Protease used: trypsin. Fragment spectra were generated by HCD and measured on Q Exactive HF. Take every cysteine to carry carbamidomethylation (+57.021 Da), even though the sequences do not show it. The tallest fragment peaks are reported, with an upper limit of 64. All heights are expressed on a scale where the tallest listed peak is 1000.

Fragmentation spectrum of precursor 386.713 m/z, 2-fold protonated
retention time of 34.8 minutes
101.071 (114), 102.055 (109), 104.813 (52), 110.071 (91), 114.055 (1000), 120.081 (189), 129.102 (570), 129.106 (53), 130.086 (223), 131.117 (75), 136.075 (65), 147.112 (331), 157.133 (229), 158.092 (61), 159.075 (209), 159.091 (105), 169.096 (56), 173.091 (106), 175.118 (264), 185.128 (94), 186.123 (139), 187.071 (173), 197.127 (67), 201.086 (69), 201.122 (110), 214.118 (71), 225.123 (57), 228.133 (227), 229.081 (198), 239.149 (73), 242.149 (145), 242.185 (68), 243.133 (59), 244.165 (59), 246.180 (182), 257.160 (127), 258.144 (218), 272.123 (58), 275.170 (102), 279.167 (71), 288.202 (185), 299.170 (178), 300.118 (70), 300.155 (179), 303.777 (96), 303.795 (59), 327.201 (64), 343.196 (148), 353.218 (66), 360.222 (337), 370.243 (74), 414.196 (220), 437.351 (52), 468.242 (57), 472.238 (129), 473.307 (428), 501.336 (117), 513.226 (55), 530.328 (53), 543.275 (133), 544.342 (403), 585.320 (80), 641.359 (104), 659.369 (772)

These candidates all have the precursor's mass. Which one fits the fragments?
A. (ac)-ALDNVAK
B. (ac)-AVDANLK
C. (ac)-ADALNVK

C
Counting the matched b and y ions gives 3 for A, 4 for B and 9 for C.

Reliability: high, 99%
Matched peaks: 114.055 b1, 659.369 y6, 129.102 y1-H2O, 473.307 y4, 544.342 y5, 360.222 y3, 147.112 y1, 157.133 internal AL-CO, 228.133 internal LN, 130.086 y1-NH3, 414.196 internal DALN, 159.075 internal DA-CO, 229.081 b2, 246.180 y2, 300.155 internal DAL, 299.170 internal ALN, 187.071 internal DA, 343.196 y3-NH3, 186.123 internal NV-CO, 641.359 y6-H2O, 185.128 internal AL, 214.118 internal NV, 300.118 b3, 201.086 a2, 327.201 internal LNV, 272.123 a3